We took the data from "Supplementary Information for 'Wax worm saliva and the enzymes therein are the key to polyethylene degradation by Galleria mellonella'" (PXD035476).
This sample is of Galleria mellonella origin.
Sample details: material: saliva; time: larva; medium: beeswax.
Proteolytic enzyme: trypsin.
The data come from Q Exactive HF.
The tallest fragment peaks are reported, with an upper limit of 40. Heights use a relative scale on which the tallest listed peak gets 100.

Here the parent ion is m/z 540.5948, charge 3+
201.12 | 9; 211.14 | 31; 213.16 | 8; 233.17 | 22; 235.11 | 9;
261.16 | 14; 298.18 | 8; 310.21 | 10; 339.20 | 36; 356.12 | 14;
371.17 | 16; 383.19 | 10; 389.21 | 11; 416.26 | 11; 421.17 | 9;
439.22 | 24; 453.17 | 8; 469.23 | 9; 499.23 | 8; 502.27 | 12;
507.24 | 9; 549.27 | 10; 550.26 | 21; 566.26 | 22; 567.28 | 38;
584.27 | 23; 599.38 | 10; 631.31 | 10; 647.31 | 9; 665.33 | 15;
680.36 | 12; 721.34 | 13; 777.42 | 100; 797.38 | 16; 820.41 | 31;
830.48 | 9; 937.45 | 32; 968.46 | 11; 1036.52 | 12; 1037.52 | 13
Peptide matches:
  GDGGSPLVC[Carbamidomethyl]PIQYEK 0.90
Elemental formula: C70H110N18O24S; Bond coverage: 6 of 14; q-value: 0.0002; Protein: Phenoloxidase-activating factor 2 (LOC113510063, A0A6J1W8N1); Position in protein: 239-253; Observed mass: 1618.763 Da
Assignments: 777.42 is y6, 567.28 is y4, 339.20 is internal PIQ, 937.45 is y7, 211.14 is internal PL, 439.22 is y3, 584.27 is b7, 566.26 is b7-H2O, 550.26 is y4-NH3, 371.17 is internal C[Carbamidomethyl]PI, 665.33 is b8-H2O, 356.12 is b5-H2O, 1037.52 is y8 iso1, 680.36 is y5, 1036.52 is y8, 502.27 is internal PIQY, 389.21 is y6 2+, 310.21 is internal PLV, 549.27 is y4-H2O, 631.31 is internal PIQYE, 469.23 is y7 2+, 421.17 is internal QYE, 298.18 is internal SPL, 453.17 is b6-H2O, 499.23 is internal C[Carbamidomethyl]PIQ, 213.16 is internal LV